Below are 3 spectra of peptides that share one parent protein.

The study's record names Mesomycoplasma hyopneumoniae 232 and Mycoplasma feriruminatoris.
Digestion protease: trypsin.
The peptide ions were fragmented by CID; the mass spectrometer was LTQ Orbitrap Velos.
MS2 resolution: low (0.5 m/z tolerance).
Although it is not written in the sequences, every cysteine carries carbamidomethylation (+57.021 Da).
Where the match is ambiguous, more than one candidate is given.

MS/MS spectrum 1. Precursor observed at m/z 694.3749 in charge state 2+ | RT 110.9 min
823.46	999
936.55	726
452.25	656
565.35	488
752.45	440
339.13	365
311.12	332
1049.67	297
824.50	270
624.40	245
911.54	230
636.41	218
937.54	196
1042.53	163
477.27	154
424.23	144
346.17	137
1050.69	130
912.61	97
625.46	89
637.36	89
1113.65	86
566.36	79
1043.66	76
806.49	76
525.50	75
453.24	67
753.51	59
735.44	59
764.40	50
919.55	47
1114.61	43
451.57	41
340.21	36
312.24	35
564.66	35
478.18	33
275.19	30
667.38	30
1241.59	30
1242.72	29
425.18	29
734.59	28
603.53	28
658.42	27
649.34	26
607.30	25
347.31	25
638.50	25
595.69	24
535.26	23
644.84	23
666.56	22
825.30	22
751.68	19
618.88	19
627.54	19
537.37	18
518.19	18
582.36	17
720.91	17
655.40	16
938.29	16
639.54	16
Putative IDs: {"(-17.03)-QAGVILAQFMAQK": "99%"}
Assigned peaks:
mz,ion
823.46,y7
936.55,y8
452.25,b5
565.35,b6
752.45,y6
339.13,b4
311.12,a4
1049.67,y9
824.50,y7 isotope
624.40,y5
911.54,b9
636.41,b7
937.54,y8 isotope
1042.53,b10
477.27,y4
424.23,a5
346.17,y3
1050.69,y9 isotope
912.61,b9 isotope
625.46,y5 isotope
637.36,b7 isotope
1113.65,b11
566.36,b6 isotope
1043.66,b10 isotope
806.49,y7-NH3
525.50,y9²⁺
453.24,b5 isotope
753.51,y6 isotope
735.44,y6-NH3
764.40,b8
919.55,y8-NH3
1114.61,b11 isotope
478.18,y4 isotope
275.19,y2
1241.59,b12
1242.72,b12 isotope
603.53,y11²⁺
607.30,y5-NH3

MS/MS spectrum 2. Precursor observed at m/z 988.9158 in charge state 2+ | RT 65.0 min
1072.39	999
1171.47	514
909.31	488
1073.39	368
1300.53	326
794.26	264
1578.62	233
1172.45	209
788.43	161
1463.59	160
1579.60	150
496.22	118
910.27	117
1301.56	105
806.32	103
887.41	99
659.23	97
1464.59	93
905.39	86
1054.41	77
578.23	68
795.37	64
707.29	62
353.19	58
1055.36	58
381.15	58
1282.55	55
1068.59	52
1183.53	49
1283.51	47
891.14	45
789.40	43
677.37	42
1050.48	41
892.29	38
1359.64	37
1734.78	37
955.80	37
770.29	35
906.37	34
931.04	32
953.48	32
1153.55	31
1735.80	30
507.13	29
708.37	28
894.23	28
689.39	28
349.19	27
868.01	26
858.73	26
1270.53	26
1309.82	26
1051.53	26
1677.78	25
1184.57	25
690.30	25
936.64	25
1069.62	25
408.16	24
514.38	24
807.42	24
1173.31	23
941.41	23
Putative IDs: {"ELGVDYEVYDSENDSDK": "99%"}
Assigned peaks:
mz,ion
1072.39,y9
1171.47,y10
909.31,y8
1073.39,y9 isotope
1300.53,y11
794.26,y7
1578.62,y13
1172.45,y10 isotope
788.43,b7-H2O
1463.59,y12
1579.60,y13 isotope
496.22,b5-H2O
910.27,y8 isotope
1301.56,y11 isotope
806.32,b7
887.41,b8-H2O
659.23,b6-H2O
1464.59,y12 isotope
905.39,b8
1054.41,y9-H2O
578.23,y5
795.37,y7 isotope
707.29,y6
381.15,b4-H2O
1282.55,y11-H2O
1068.59,b9
1183.53,b10
789.40,b7-H2O isotope
677.37,b6
1050.48,b9-H2O
1734.78,y15
906.37,b8 isotope
1153.55,y10-H2O
1735.80,y15 isotope
708.37,y6 isotope
349.19,y3
868.01,y15²⁺
1270.53,b11
1051.53,b9-H2O isotope
1677.78,y14
1184.57,b10 isotope
1069.62,b9 isotope
514.38,b5
807.42,b7 isotope

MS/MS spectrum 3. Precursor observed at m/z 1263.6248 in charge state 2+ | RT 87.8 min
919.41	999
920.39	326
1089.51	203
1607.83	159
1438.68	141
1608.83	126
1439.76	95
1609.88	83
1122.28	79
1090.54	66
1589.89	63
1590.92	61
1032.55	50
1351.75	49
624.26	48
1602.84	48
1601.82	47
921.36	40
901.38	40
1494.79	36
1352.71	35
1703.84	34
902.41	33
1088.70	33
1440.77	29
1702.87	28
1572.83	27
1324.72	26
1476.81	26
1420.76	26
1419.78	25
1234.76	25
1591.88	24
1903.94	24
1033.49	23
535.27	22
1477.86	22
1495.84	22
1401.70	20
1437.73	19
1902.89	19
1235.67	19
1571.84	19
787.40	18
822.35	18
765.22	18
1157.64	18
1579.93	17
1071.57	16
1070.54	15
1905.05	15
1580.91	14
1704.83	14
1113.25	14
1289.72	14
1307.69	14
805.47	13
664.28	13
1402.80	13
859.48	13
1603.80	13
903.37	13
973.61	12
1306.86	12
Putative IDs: {"IGLPQDSLTYSVYGIPGTESGESR": "99%"}
Assigned peaks:
mz,ion
919.41,y9
920.39,y9 isotope
1089.51,y11
1607.83,b15
1438.68,y14
1608.83,b15 isotope
1439.76,y14 isotope
1122.28,y21²⁺
1090.54,y11 isotope
1589.89,b15-H2O
1032.55,y10
1351.75,y13
624.26,b6
1602.84,y15 isotope
1601.82,y15
901.38,y9-H2O
1494.79,b14
1352.71,y13 isotope
1703.84,y16 isotope
1088.70,b10
1702.87,y16
1476.81,b14-H2O
1419.78,b13-H2O
1033.49,y10 isotope
535.27,y5
1495.84,b14 isotope
1437.73,b13
822.35,y8
1157.64,b11-H2O
1070.54,b10-H2O
664.28,y6

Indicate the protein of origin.
D-ribose-binding protein mutant (mhp145, Q601Q6, Mesomycoplasma hyopneumoniae).

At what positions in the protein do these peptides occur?
ELGVDYEVYDSENDSDK (67-83), QAGVILAQFMAQK (152-164), IGLPQDSLTYSVYGIPGTESGESR (165-188).

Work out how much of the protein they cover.
Coverage: 54 of 401 residues, 13%.